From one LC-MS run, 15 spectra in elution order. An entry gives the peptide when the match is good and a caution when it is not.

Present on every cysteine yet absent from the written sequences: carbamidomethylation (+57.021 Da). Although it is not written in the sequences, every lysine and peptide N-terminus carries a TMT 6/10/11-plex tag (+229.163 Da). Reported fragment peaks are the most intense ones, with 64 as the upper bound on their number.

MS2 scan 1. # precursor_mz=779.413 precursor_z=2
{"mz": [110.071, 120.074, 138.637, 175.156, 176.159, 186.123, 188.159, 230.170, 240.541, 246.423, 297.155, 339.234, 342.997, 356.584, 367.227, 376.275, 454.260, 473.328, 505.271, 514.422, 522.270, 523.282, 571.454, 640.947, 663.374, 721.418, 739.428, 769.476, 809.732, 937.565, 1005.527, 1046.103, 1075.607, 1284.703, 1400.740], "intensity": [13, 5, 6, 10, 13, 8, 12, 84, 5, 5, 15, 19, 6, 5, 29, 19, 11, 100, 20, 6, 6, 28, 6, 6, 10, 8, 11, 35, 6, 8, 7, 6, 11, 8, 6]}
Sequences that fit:
* HSS[+79.9663]PAPAQPK: almost certain, 98%
Backbone bonds with an ion: 6 of 9 | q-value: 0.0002
Fragment assignments:
- y2, 473.328
- tag ion, 230.170
- y5, 769.476
- b1, 367.227
- b3-H3PO4, 523.282
- a1, 339.234
- y1, 376.275
- internal PAQ, 297.155
- imm(H), 110.071
- b2, 454.260
- y7, 937.565

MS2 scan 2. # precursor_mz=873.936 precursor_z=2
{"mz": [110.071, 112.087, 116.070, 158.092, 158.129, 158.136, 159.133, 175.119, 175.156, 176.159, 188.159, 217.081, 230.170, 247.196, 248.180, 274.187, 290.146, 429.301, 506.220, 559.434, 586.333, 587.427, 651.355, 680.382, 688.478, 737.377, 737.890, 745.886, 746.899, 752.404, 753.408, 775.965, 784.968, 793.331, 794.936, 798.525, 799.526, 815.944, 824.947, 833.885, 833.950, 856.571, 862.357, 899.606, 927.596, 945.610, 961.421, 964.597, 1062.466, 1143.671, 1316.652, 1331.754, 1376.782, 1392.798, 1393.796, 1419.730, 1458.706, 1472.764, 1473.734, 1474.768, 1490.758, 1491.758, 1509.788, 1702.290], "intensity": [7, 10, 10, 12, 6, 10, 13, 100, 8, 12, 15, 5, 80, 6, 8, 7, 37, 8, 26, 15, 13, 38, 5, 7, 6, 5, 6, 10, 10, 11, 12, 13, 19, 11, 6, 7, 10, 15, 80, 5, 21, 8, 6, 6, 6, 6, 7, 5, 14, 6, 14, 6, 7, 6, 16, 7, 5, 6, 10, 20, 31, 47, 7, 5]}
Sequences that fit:
* KTVS[+79.9663]ASESEDR: highly likely, 85%
* KTVSAS[+79.9663]ESEDR: less likely, 15%
Localization is not certain.
Backbone bonds with an ion: 6 of 10 | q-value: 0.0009
Fragment assignments, assuming the first:
- y1, 175.119
- tag ion, 230.170
- p-H3PO4^2, 824.947
- b1, 587.427
- y2, 290.146
- y4, 506.220
- b10-H3PO4, 1474.768
- a1, 559.434
- y10-H3PO4, 1062.466
- y1-NH3, 158.092
- y7, 793.331
- imm(R-NH3), 112.087
- b4-H3PO4, 856.571
- y9-H3PO4, 961.421
- b9-H3PO4^2, 680.382
- b5-H3PO4, 927.596
- b2, 688.478
- b7-H3PO4, 1143.671
- y8-H3PO4, 862.357
- b10-H3PO4^2, 737.890
- internal SE, 217.081

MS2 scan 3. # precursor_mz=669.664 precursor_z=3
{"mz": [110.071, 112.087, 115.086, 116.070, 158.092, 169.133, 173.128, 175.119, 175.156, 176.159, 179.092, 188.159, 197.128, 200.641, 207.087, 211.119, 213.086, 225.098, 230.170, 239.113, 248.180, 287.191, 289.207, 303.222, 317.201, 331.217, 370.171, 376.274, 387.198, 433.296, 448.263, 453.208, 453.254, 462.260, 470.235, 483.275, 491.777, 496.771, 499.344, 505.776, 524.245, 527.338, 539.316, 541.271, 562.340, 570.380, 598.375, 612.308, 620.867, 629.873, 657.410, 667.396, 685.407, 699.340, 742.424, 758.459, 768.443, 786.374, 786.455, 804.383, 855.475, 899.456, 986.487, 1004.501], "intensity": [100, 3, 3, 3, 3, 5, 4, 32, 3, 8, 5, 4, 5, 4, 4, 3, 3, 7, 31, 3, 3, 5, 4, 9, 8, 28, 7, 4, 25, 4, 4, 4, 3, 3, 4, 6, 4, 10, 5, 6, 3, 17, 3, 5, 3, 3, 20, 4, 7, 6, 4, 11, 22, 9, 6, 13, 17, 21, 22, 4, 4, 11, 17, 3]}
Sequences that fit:
* TPVASTHSISSAAT[+79.9663]PDR: almost certain, 99%
Backbone bonds with an ion: 9 of 16
Fragment assignments:
- imm(H), 110.071
- y1, 175.119
- tag ion, 230.170
- b1, 331.217
- y3, 387.198
- b6, 786.455
- b5, 685.407
- y8-H3PO4, 786.374
- b4, 598.375
- y10-H3PO4, 986.487
- b6-H2O, 768.443
- b3, 527.338
- a6, 758.459
- b5-H2O, 667.396
- y9-H3PO4, 899.456
- b8-H2O^2, 496.771
- y7-H3PO4, 699.340
- a1, 303.222
- internal HS, 225.098
- y3-NH3, 370.171
- b8^2, 505.776
- a3, 499.344
- internal PV-CO, 169.133
- internal PV, 197.128
- y5-H3PO4, 541.271
- internal HS-H2O, 207.087
- y6-H3PO4, 612.308
- y4-H3PO4, 470.235
- a5, 657.410
- y1-NH3, 158.092
- internal PD, 213.086
- b7^2, 462.260
- imm(R-NH3), 112.087
- a4, 570.380
- internal TH-CO, 211.119
- internal TH, 239.113
- b7-H2O^2, 453.254

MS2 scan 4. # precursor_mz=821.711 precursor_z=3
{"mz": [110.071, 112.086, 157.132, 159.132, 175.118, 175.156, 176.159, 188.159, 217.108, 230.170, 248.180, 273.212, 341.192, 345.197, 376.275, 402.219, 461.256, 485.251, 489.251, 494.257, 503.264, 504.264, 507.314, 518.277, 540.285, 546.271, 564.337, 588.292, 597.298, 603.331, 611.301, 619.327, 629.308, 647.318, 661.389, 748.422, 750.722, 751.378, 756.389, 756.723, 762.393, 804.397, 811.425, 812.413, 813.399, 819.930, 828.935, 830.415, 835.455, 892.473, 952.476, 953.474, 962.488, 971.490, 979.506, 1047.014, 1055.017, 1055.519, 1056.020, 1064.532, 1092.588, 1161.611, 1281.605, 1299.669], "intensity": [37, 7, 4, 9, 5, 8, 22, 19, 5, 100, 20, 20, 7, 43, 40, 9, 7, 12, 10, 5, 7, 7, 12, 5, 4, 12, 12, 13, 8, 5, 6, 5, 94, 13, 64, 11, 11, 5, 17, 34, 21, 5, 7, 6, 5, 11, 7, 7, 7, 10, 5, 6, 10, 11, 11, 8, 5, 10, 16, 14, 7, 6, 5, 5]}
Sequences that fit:
* DGSGTPS[+79.9663]RHS[+79.9663]LSGSSPGMK: about even, 50%
* DGSGT[+79.9663]PSRHS[+79.9663]LSGSSPGMK: about even, 40%
Localization is not certain.
Fragment assignments, assuming the first:
- tag ion, 230.170
- b5-H2O, 629.308
- y4, 661.389
- b1, 345.197
- y1, 376.275
- imm(H), 110.071
- b5, 647.318
- y3, 564.337
- b4, 546.271
- b8-H3PO4^2, 485.251
- y2, 507.314
- y5, 748.422
- y8, 979.506
- y7, 892.473
- b3, 489.251
- y8-NH3, 962.488
- b2, 402.219
- a3, 461.256
- imm(R-NH3), 112.086
- y9, 1092.588
- y6, 835.455
- y10-H3PO4, 1161.611
- a5, 619.327
- a4, 518.277
- b7-H3PO4, 813.399

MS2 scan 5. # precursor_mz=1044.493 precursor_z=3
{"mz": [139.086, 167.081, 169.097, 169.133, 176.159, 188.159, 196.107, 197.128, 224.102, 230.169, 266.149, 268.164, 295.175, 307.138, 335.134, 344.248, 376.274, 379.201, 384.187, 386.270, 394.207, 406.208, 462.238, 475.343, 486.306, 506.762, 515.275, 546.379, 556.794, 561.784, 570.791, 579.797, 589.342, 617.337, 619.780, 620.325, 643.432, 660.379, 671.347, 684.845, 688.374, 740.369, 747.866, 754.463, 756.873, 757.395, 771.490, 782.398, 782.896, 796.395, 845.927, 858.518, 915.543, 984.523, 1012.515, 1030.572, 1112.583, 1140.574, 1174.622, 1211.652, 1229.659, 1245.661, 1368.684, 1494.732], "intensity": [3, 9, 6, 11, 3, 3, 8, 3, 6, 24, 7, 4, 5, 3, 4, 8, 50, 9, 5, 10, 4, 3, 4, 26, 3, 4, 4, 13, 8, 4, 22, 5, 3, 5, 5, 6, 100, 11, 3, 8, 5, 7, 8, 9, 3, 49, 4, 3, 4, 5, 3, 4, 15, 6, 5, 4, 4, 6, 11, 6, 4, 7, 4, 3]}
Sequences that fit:
* RACAS[+79.9663]PSAQVEGS[+79.9663]PVAGSDGSQPAVK: almost certain, 98%
Backbone bonds with an ion: 14 of 25
Fragment assignments:
- y4, 643.432
- y1, 376.274
- b5-H3PO4, 757.395
- y2, 475.343
- tag ion, 230.169
- b9-H3PO4^2, 570.791
- y7, 915.543
- y3, 546.379
- y10, 1174.622
- a4, 660.379
- internal PV-CO, 169.133
- b1, 386.270
- y5-NH3, 754.463
- b5-H3PO4^2, 379.201
- b11-H3PO4^2, 684.845
- y11, 1245.661
- b9-H3PO4, 1140.574
- b10-H3PO4^2, 620.325
- internal PA, 169.097
- b4, 688.374
- b8-H3PO4, 1012.515
- b9^2, 619.780
- internal PSAQ, 384.187
- b3, 617.337
- y5, 771.490
- b11-H3PO4, 1368.684
- b8-H3PO4^2, 506.762
- y8, 1030.572
- internal PVA, 268.164
- y6, 858.518
- internal PV, 197.128
- a3, 589.342
- b4-NH3, 671.347

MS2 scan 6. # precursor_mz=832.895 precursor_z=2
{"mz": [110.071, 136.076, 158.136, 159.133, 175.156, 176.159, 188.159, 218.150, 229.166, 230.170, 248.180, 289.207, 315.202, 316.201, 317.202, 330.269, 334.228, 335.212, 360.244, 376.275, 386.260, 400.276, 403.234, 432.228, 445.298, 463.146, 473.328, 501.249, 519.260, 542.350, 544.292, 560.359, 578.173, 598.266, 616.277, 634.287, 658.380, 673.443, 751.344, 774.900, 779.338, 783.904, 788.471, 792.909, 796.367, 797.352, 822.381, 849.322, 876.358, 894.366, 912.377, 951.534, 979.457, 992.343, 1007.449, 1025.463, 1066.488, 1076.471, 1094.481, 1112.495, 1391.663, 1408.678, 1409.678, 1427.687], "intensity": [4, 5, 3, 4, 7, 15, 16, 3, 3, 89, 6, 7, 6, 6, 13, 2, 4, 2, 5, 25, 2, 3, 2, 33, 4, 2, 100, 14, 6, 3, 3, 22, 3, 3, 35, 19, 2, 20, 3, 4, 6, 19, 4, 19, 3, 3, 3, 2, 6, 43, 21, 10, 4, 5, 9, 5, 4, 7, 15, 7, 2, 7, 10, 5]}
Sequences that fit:
* SDS[+79.9663]DYDLSPK: almost certain, 99%
Backbone bonds with an ion: 8 of 9
Fragment assignments:
- y2, 473.328
- tag ion, 230.170
- b6-H3PO4, 894.366
- b4-H3PO4, 616.277
- b2, 432.228
- y1, 376.275
- y3, 560.359
- y4, 673.443
- p-H3PO4^2, 783.904
- b8-H3PO4, 1094.481
- b3-H3PO4, 501.249
- b1, 317.202
- y6, 951.534
- b7-H3PO4, 1007.449
- a1, 289.207
- b5-H3PO4, 779.338
- b6, 992.343
- imm(Y), 136.076
- y5, 788.471
- y3-H2O, 542.350

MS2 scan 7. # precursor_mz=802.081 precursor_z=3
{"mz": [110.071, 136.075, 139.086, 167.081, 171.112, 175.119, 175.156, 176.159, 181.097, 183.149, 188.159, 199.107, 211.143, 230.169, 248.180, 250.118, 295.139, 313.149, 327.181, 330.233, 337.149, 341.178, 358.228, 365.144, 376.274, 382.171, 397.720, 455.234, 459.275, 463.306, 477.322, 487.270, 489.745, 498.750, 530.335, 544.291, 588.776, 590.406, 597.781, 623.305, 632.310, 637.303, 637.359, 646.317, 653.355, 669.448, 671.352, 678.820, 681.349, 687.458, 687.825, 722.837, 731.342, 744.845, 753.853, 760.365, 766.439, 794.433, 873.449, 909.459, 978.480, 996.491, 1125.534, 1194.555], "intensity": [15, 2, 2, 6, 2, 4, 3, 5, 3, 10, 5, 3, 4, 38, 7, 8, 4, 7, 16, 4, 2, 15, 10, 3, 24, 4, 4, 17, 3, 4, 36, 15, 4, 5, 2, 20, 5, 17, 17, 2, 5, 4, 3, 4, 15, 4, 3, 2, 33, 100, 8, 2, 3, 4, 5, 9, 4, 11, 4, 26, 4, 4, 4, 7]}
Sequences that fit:
* QEGHLDSES[+79.9663]PTNIPLTK: almost certain, 99%
Backbone bonds with an ion: 12 of 16 | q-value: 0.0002
Fragment assignments:
- y4, 687.458
- tag ion, 230.169
- y2, 477.322
- b4, 681.349
- b6, 909.459
- y1, 376.274
- b3, 544.291
- b9-H3PO4^2, 597.781
- y3, 590.406
- b6^2, 455.234
- a4, 653.355
- b4^2, 341.178
- imm(H), 110.071
- b2, 487.270
- b5, 794.433
- b1, 358.228
- internal IP-CO, 183.149
- internal PTN, 313.149
- b9-H3PO4, 1194.555
- b7^2, 498.750
- b12-H3PO4^2, 753.853
- b7-H2O^2, 489.745
- y4-H2O, 669.448
- internal PTN-H2O, 295.139
- b7, 996.491
- b7-H2O, 978.480
- internal IP, 211.143
- b8, 1125.534
- a1, 330.233
- a5, 766.439
- b5^2, 397.720
- internal PT-H2O, 181.097
- a2, 459.275
- internal PT, 199.107
- internal PT-CO, 171.112

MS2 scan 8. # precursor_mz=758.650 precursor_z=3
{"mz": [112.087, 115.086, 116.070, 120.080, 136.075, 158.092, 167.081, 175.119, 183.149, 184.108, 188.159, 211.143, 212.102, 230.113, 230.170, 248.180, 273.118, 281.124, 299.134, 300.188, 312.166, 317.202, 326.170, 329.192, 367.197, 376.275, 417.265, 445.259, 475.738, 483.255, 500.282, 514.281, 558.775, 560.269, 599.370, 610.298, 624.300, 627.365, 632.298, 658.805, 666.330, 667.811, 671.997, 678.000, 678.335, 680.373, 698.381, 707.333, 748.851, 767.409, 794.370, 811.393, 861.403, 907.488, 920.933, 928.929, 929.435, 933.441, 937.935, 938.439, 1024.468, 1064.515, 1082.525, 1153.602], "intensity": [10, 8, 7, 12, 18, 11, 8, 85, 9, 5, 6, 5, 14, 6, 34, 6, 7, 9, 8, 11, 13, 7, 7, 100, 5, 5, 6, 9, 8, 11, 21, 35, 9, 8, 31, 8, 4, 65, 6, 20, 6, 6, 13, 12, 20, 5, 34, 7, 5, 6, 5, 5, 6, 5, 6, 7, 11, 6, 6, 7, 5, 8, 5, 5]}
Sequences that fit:
* MS[+79.9663]CFSRPSM[+15.9949]S[+79.9663]PTPLDR: less likely, 25%
* MSCFS[+79.9663]RPSM[+15.9949]S[+79.9663]PTPLDR: less likely, 20%
* MSCFSRPS[+79.9663]M[+15.9949]S[+79.9663]PTPLDR: less likely, 20%
* M[+15.9949]SCFS[+79.9663]RPS[+79.9663]MSPTPLDR: less likely, 15%
Localization is not certain.
Fragment assignments, assuming the first:
- y1, 175.119
- y6, 698.381
- tag ion, 230.170
- y4, 500.282
- imm(F), 120.080
- y4-NH3, 483.255
- y1-NH3, 158.092
- imm(R-NH3), 112.087
- internal PLD, 326.170
- y2-NH3, 273.118
- y11-H2O^2, 667.811
- y7-H3PO4, 767.409
- y6-H2O, 680.373

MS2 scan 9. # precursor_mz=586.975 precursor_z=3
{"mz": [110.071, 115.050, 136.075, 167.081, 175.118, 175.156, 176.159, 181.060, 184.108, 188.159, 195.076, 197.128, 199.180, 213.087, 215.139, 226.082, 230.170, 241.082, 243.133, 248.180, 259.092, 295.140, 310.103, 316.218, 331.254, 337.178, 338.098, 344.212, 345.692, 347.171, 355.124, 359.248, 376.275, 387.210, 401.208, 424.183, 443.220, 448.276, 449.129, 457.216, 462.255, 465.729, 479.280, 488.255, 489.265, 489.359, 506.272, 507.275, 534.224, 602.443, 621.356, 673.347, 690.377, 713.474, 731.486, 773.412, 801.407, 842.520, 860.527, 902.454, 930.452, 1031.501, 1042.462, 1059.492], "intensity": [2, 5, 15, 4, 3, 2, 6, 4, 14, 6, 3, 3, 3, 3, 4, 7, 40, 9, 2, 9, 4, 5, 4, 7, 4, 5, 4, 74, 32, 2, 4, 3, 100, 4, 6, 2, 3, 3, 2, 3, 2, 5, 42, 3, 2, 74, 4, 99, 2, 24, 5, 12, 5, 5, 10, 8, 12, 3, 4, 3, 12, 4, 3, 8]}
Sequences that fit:
* NYPS[+79.9663]QEELIK: almost certain, 99%
Backbone bonds with an ion: 7 of 9 | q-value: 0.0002
Fragment assignments:
- y1, 376.275
- b2, 507.275
- y2, 489.359
- b1, 344.212
- a2, 479.280
- tag ion, 230.170
- y3, 602.443
- imm(Y), 136.075
- b5-H3PO4, 801.407
- b4-H3PO4, 673.347
- b6-H3PO4, 930.452
- y4, 731.486
- internal EE-H2O, 241.082
- b7-H3PO4, 1059.492
- a1, 316.218
- y4-H2O, 713.474
- internal EL-CO, 215.139
- y5, 860.527
- internal EE, 259.092
- y5-H2O, 842.520
- y1-NH3, 359.248
- internal EL, 243.133
- b2-H2O, 489.265

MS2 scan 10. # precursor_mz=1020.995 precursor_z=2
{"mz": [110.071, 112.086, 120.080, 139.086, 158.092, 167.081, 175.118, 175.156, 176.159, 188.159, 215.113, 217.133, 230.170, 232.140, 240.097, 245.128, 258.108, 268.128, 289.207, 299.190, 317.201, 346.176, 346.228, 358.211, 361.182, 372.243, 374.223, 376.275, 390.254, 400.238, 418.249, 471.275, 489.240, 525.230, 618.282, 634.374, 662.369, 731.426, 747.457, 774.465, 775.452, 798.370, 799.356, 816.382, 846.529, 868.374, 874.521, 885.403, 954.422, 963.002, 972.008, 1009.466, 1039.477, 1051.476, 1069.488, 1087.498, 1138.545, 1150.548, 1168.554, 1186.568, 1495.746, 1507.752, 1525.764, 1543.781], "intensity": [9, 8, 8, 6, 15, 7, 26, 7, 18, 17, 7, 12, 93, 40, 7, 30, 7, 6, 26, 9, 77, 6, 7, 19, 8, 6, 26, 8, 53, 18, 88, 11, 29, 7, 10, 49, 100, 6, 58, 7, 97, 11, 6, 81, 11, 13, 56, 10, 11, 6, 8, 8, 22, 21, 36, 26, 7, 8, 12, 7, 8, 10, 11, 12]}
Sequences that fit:
* STPFIVPSS[+79.9663]PTEQEGR: highly likely, 95%
* STPFIVPS[+79.9663]SPTEQEGR: less likely, 5%
Localization is not certain.
Backbone bonds with an ion: 11 of 15
Fragment assignments, assuming the first:
- b4, 662.369
- b5, 775.452
- tag ion, 230.170
- b2, 418.249
- y7, 816.382
- b1, 317.201
- a5, 747.457
- b6, 874.521
- a2, 390.254
- a4, 634.374
- y2, 232.140
- y10-H3PO4, 1069.488
- internal PF, 245.128
- y4, 489.240
- a1, 289.207
- y1, 175.118
- internal PFI, 358.211
- b2-H2O, 400.238
- y1-NH3, 158.092
- y11-H3PO4, 1168.554
- internal PF-CO, 217.133
- y14-H3PO4, 1525.764
- a6, 846.529
- y7-H2O, 798.370
- y8-H3PO4, 885.403
- y5, 618.282
- imm(F), 120.080
- y3, 361.182
- p-H3PO4^2, 972.008
- imm(R-NH3), 112.086
- y2-NH3, 215.113
- internal EQ-H2O, 240.097
- internal EQ, 258.108
- internal TPF, 346.176
- y7-NH3, 799.356

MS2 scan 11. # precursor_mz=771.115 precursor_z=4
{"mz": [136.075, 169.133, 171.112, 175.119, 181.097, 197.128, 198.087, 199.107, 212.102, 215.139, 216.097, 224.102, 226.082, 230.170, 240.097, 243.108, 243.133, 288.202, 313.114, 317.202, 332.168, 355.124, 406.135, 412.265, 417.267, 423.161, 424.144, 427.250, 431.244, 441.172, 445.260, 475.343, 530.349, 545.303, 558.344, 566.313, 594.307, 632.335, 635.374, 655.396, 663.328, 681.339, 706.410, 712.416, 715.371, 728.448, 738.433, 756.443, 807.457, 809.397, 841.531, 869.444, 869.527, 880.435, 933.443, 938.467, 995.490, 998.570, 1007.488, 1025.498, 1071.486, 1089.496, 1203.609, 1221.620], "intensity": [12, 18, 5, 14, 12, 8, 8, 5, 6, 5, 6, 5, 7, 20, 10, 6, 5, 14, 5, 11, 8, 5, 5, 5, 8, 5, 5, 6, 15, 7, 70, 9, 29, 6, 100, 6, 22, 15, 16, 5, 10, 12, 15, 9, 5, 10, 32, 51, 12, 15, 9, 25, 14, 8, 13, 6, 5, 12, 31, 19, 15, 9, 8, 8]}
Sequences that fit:
* SQLPTLEQDGGTQNPVSS[+79.9663]PGM[+15.9949]SQELR: more likely than not, 80%
* SQLPTLEQDGGTQNPVS[+79.9663]SPGM[+15.9949]SQELR: less likely, 20%
Localization is not certain.
Fragment assignments, assuming the first:
- b3, 558.344
- b2, 445.260
- b5, 756.443
- b5-H2O, 738.433
- a3, 530.349
- y8-CH4SO, 869.444
- tag ion, 230.170
- internal PV-CO, 169.133
- y5, 632.335
- b6, 869.527
- y2, 288.202
- y1, 175.119
- y8, 933.443
- b7, 998.570
- internal PT-H2O, 181.097
- b1, 317.202
- a5, 728.448
- y10-H3PO4, 1089.496
- a6, 841.531
- internal SQ-H2O, 198.087
- a2, 417.267
- internal PV, 197.128
- internal SQ, 216.097
- internal NP, 212.102
- y4, 545.303
- internal QN, 243.108
- b2-H2O, 427.250
- internal LE, 243.133
- y6-CH4SO, 715.371
- internal PT, 199.107
- internal TL, 215.139
- internal PT-CO, 171.112
- b4, 655.396

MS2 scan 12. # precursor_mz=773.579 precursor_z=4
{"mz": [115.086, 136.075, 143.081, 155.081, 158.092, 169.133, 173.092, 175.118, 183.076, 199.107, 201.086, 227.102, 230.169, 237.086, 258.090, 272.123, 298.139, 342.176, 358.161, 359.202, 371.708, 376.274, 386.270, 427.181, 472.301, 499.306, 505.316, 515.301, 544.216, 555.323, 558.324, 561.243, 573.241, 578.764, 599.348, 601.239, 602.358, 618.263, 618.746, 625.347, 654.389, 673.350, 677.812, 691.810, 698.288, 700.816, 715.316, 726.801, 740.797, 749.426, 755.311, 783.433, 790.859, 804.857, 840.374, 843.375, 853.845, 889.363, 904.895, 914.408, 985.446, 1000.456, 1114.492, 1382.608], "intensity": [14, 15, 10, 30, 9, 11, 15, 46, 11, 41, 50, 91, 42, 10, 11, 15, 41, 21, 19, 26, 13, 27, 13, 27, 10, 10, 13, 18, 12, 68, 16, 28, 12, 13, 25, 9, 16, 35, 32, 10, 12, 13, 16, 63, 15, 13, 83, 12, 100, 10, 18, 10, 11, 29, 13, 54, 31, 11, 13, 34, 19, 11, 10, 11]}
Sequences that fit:
* RFSFCCS[+79.9663]PEPEAEAEAAAGPGPCER: about even, 60%
* RFS[+79.9663]FCCSPEPEAEAEAAAGPGPCER: about even, 40%
Localization is not certain.
Fragment assignments, assuming the first:
- b9^2, 740.797
- internal PE, 227.102
- y6, 715.316
- b9-H3PO4^2, 691.810
- y8, 843.375
- internal EA, 201.086
- y1, 175.118
- tag ion, 230.169
- internal PE-CO, 199.107
- internal PEA, 298.139
- y5, 618.263
- y9, 914.408
- b7-H2O^2, 618.746
- b11^2, 853.845
- internal GP, 155.081
- b11-H3PO4^2, 804.857
- y4, 561.243
- internal EPEA, 427.181
- y6^2, 358.161
- y10, 985.446
- y7-NH3, 755.311
- b3-H2O, 602.358
- y4-H2O^2, 272.123
- internal EA-CO, 173.092
- y6-NH3, 698.288
- internal AA-CO, 115.086
- b12-H3PO4^2, 840.374
- b1, 386.270
- b7-H3PO4^2, 578.764
- b13-H3PO4^2, 904.895
- y4-NH3, 544.216
- internal PC, 258.090
- b12^2, 889.363
- b9-H3PO4, 1382.608
- internal EA-H2O, 183.076
- internal AA, 143.081
- b4-H2O, 749.426
- y11, 1114.492
- y5-NH3, 601.239
- y1-NH3, 158.092

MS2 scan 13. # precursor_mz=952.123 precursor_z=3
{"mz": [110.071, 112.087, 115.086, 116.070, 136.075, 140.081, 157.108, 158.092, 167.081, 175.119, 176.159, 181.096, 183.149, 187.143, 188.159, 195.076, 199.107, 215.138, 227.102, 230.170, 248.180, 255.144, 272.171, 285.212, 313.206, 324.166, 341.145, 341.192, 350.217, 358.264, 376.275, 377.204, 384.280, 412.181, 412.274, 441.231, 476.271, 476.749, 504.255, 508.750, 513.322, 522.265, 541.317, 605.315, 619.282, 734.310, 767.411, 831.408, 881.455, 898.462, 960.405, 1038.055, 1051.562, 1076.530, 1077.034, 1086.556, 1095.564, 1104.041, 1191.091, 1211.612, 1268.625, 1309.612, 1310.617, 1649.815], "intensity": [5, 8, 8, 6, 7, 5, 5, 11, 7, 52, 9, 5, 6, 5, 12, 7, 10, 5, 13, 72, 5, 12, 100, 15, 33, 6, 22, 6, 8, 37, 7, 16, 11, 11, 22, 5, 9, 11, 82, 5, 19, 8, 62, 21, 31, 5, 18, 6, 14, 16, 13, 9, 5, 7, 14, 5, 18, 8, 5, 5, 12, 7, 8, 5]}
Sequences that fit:
* M[+15.9949]VEPENAVTITPLRPEDDYS[+79.9663]PR: almost certain, 99%
Backbone bonds with an ion: 6 of 21
Fragment assignments:
- y2, 272.171
- y4-H3PO4, 504.255
- tag ion, 230.170
- b3-CH4SO, 541.317
- y1, 175.119
- y5-H3PO4, 619.282
- b2-CH4SO, 412.274
- internal PEN, 341.145
- b3, 605.315
- b5-CH4SO, 767.411
- b1, 377.204
- b6-CH4SO, 881.455
- y19-H3PO4^2 M+1, 1077.034
- y8-H3PO4, 960.405
- y2-NH3, 255.144
- y1-NH3, 158.092
- internal PENA, 412.181
- b2, 476.271
- imm(R-NH3), 112.087
- y19-H3PO4^2, 1076.530
- imm(Y), 136.075
- b5, 831.408
- y3-H3PO4, 341.192
- b8-CH4SO, 1051.562
- y1-H2O, 157.108
- y6-H3PO4, 734.310

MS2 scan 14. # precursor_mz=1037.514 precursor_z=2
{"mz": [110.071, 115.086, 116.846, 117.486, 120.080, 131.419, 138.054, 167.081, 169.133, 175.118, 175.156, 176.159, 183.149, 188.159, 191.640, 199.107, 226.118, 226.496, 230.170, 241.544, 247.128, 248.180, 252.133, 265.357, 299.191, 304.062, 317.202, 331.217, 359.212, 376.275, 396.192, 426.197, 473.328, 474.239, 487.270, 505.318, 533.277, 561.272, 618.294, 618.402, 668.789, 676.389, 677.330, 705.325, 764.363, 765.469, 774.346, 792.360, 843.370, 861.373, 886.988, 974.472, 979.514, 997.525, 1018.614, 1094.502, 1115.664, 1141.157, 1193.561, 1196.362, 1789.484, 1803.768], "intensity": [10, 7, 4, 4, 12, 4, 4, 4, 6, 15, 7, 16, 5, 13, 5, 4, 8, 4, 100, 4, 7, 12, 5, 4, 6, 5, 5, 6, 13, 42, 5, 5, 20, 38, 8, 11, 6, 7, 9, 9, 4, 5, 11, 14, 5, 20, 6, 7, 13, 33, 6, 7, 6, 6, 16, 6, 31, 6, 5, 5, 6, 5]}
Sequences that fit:
* EDSGSSS[+79.9663]PPGVFLEK: highly likely, 95%
Backbone bonds with an ion: 12 of 14 | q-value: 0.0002
Fragment assignments:
- tag ion, 230.170
- y1, 376.275
- b2, 474.239
- b7-H3PO4, 861.373
- y8, 1115.664
- y4, 765.469
- y7, 1018.614
- b5, 705.325
- b1, 359.212
- imm(F), 120.080
- y2, 505.318
- a5, 677.330
- y3, 618.402
- b4, 618.294
- b3, 561.272
- b6, 792.360
- a3, 533.277
- a1, 331.217
- b6-H2O, 774.346
- internal PPG, 252.133
- a6, 764.363

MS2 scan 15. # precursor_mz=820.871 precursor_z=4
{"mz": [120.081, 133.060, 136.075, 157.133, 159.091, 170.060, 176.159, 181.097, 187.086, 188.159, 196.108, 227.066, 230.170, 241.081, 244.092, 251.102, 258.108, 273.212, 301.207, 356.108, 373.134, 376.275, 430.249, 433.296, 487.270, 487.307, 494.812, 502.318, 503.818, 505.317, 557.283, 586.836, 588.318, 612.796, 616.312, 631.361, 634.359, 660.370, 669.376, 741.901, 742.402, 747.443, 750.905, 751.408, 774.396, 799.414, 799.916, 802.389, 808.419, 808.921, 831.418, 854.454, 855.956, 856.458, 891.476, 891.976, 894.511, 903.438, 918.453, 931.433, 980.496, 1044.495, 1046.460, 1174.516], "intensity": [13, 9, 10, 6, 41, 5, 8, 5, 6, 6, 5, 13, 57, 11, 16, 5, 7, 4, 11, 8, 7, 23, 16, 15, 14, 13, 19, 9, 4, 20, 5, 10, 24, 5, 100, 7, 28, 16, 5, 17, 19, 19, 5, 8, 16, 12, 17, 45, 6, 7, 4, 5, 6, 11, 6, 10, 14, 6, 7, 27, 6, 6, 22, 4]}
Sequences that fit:
* AEGEWEDQEALDY[+79.9663]FSDKES[+79.9663]GK: more likely than not, 80%
* AEGEWEDQEALDYFS[+79.9663]DKES[+79.9663]GK: less likely, 15%
* AEGEWEDQEALDY[+79.9663]FS[+79.9663]DKESGK: less likely, 5%
Localization is not certain.
Fragment assignments, assuming the first:
- b4, 616.312
- tag ion, 230.170
- b5, 802.389
- imm(W), 159.091
- b6, 931.433
- a4, 588.318
- y1, 376.275
- b7, 1046.460
- y5-H3PO4^2, 494.812
- internal DQ, 244.092
- b2, 430.249
- a5, 774.396
- y2, 433.296
- b3, 487.270
- internal KE, 487.307
- imm(F), 120.081
- b1, 301.207
- imm(Y), 136.075
- y3-H3PO4, 502.318
- internal QE, 258.108
- y4-H3PO4, 631.361
- internal EDQ, 373.134
- a6, 903.438
- y8-H3PO4^2, 669.376
- a1, 273.212
- b8, 1174.516

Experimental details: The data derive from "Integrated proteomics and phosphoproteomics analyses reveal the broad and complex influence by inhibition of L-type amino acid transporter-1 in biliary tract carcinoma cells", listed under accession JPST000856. Species of origin: Homo sapiens. Sample details: strain: KKU-100; material: biliary tract cancer cells; extract: IMAC phosphopeptide enrichment. Protein cleavage by trypsin. Instrument for these spectra: Q Exactive.